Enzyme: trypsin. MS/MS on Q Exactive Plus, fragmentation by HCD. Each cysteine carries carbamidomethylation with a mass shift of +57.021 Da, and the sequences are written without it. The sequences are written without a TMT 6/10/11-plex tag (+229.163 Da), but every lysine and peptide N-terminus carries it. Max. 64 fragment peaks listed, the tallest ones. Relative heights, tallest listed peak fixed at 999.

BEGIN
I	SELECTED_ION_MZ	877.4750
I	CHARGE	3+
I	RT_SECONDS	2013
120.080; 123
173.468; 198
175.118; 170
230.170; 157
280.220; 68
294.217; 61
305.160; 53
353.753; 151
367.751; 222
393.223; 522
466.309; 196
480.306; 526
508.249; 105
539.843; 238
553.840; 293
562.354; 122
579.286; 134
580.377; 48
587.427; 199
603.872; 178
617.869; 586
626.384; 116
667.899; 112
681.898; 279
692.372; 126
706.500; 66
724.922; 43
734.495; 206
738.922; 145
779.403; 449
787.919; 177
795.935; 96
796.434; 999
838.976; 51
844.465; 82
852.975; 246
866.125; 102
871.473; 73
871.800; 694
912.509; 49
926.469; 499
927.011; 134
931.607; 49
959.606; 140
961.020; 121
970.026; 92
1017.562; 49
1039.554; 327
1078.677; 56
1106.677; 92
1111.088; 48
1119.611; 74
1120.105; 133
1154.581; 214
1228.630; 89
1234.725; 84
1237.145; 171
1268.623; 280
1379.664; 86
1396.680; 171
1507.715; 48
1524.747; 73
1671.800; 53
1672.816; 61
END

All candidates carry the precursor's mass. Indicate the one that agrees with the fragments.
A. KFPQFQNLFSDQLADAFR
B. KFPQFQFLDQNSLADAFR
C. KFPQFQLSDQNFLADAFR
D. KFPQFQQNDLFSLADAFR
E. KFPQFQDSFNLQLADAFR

Best fit: D
Ion types: b and y; matched: 21 for A, 22 for B, 21 for C, 28 for D and 21 for E.

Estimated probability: 0.99
Fragment annotation:
  796.434 b9(2+)
  871.800 precursor-NH3(3+)
  617.869 b6(2+)
  480.306 b4(2+)
  393.223 y3
  926.469 y8
  779.403 y7
  1039.554 y9
  553.840 b5(2+)
  1268.623 y11
  681.898 b7(2+)
  852.975 b10(2+)
  367.751 b2(2+)
  1154.581 y10
  734.495 b2
  587.427 b1
  787.919 b9-NH3(2+)
  1396.680 y12
  175.118 y1
  230.170 whole tag
  738.922 b8(2+)
  959.606 b4
  579.286 y5
  692.372 y6
  120.080 F immonium
  961.020 b12-H2O(2+)
  508.249 y4
  1106.677 b5
  970.026 b12(2+)
  1379.664 y12-NH3
  1234.725 b6
  844.465 b10-NH3(2+)
  871.473 precursor-H2O(3+)
  1524.747 y13
  706.500 a2
  1672.816 y14 13C
  294.217 b1(2+)
  1078.677 a5
  1671.800 y14
  305.160 y2-NH3
  1017.562 b13-H2O(2+)
  931.607 a4
  1507.715 y13-NH3
  1111.088 b15-NH3(2+)